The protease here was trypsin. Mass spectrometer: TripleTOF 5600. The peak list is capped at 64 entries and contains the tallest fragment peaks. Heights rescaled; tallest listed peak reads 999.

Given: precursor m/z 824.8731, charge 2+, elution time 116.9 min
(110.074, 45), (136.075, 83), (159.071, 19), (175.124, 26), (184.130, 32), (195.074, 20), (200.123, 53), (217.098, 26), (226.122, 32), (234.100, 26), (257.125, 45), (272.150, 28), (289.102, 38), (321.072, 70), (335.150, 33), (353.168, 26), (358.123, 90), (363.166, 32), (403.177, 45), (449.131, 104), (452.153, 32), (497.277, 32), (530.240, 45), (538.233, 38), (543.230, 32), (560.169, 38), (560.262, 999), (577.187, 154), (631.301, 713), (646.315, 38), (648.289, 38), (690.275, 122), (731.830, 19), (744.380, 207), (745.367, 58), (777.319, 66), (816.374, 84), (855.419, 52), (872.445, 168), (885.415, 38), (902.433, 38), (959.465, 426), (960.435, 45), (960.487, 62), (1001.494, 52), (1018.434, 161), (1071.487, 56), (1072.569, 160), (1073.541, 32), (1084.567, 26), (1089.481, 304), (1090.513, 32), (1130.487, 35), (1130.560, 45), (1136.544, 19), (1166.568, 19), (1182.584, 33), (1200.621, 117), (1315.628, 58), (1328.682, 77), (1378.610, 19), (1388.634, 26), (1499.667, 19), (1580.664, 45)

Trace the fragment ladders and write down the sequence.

The precursor m/z of 824.8731 at charge 2+ translates to a neutral mass of 1647.732 Da.

In the y series, reading runs from the C-terminus and begins at water plus a proton (19.018):
y2 335.150: +316.132 = a gap that fits C(+57.02) + R (order open)
y4 560.262: +225.112 = a gap that fits P + Q (order open)
y5 631.301: +71.039 = A
y6 744.380: +113.079 = L/I
y7 872.445: +128.065 = Q
y8 959.465: +87.020 = S
y9 1072.569: +113.104 = L/I
y10 1200.621: +128.052 = Q
y11 1328.682: +128.061 = Q
MH+ exceeds the last y ion by 320.06, corresponding to possibly C(+57.02) + C(+57.02)

From a start of one proton (1.007), the b ions read from the N-terminal end:
b2 321.072: +320.065 = possibly C(+57.02) + C(+57.02)
b3 449.131: +128.059 = Q
b4 577.187: +128.056 = Q
b5 690.275: +113.088 = L/I
b 1018.434: +328.159 = a gap, left open
b 1089.481: +71.047 = A

Combined: [320.065]QQLSQLA[225.112][316.132]. These steps give only the mass of each gap. Leu and Ile weigh the same, so both are written L.

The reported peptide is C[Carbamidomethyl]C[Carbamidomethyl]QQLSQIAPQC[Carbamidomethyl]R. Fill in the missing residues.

The gap of 320.065 is C[Carbamidomethyl]C[Carbamidomethyl], calculated 320.061.
The gap of 225.112 is PQ, calculated 225.111.
The gap of 316.132 is C[Carbamidomethyl]R, calculated 316.132.
Whole peptide: calculated 1647.728 Da, measured 1647.732.

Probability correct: 99%
Assignments: 226.122 is internal-PQ, 257.125 is internal-QQ, 321.072 is b2, 335.150 is y2, 449.131 is b3, 530.240 is internal-C[Carbamidomethyl]QQL, 543.230 is y4-NH3, 560.169 is b4-NH3, 560.262 is y4, 577.187 is b4, 631.301 is y5, 690.275 is b5, 744.380 is y6, 855.419 is y7-NH3, 872.445 is y7, 959.465 is y8, 1018.434 is b8, 1071.487 is b9-H2O, 1072.569 is y9, 1089.481 is b9, 1200.621 is y10, 1328.682 is y11